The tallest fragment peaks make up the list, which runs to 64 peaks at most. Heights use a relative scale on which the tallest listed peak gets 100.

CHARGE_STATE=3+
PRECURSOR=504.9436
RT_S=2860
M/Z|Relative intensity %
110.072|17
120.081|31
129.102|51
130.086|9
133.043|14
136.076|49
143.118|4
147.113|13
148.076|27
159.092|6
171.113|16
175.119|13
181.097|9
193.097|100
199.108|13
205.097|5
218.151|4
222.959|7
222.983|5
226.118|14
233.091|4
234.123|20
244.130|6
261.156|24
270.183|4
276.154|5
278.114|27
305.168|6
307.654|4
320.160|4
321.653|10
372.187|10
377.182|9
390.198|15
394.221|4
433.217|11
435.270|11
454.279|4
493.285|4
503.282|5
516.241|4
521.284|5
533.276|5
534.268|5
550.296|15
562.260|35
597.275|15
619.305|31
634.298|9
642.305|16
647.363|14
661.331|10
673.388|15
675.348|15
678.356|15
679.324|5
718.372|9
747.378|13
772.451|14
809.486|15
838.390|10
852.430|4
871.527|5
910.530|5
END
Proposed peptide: [+57.0215]-YGLNHVVGLIENK (0.70)
Observed mass: 1511.809 Da
Peak labels: 110.072 [immonium H] | 129.102 [y1-H2O] | 130.086 [y1-NH3] | 136.076 [immonium Y] | 147.113 [y1] | 193.097 [a1] | 244.130 [y2-NH3] | 261.156 [y2] | 270.183 [internal-VGL] | 278.114 [b2] | 321.653 [b5^2] | 372.187 [y3-H2O] | 390.198 [y3] | 503.282 [y4] | 642.305 [b5] | 673.388 [y6] | 675.348 [b12-NH3^2] | 772.451 [y7] | 871.527 [y8]

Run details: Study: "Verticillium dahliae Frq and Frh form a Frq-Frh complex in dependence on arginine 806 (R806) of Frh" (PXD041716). Sample from Verticillium dahliae JR2. The sample: strain: JR2; material: mycelium; medium: simulated xylem medium (liquid); time: 2 days. Peptides were generated by digestion with trypsin. The peptide ions were fragmented by HCD; the mass spectrometer was Q Exactive HF.